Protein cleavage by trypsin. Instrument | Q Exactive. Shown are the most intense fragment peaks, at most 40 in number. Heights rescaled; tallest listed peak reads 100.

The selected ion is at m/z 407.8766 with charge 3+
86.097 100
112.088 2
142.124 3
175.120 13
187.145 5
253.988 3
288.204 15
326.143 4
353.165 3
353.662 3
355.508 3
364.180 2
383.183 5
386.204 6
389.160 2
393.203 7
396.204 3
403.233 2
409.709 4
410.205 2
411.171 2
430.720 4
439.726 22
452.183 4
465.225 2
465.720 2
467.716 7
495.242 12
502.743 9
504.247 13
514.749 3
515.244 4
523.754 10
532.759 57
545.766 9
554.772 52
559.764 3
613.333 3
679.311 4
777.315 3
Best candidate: not identified
Measured neutral mass: 1220.608 Da